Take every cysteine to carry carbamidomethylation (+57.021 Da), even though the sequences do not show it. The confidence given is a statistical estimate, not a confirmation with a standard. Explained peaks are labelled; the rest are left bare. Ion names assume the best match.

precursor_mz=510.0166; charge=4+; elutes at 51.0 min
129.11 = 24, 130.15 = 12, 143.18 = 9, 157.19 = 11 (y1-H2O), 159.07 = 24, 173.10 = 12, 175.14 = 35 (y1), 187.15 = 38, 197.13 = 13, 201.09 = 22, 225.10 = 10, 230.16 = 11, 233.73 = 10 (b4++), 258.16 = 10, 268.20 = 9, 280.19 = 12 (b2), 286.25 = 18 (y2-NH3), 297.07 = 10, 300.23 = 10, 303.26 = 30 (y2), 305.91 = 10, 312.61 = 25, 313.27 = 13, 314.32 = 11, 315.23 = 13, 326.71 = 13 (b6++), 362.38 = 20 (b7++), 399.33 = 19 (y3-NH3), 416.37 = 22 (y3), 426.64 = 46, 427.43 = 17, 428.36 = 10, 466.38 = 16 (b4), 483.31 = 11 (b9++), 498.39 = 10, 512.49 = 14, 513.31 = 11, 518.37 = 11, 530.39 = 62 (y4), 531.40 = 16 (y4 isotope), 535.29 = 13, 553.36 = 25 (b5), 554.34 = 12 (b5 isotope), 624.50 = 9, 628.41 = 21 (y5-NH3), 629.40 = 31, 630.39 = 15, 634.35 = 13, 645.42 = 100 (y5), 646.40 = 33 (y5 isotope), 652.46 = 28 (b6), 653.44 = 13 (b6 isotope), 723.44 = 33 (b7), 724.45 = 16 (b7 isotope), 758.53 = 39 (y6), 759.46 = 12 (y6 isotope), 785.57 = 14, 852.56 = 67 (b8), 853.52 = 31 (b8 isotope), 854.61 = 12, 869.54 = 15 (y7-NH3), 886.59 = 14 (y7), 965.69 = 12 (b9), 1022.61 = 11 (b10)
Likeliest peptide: K(+14.02)HADSVAELGEQIDNLQR - 80%; KHAD(+14.02)SVAELGEQIDNLQR - 5%

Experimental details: Sample source (organism): Homo sapiens. Sample conditions: material: endomyocardial biopsy, amyloid-rich microdissected area; clinical group: cardiac amyloidosis; extract: S-Trap tryptic digest. Protease used: trypsin. Run on Orbitrap Fusion, fragmented with HCD. The fragment scans are low resolution (about ±0.5 m/z).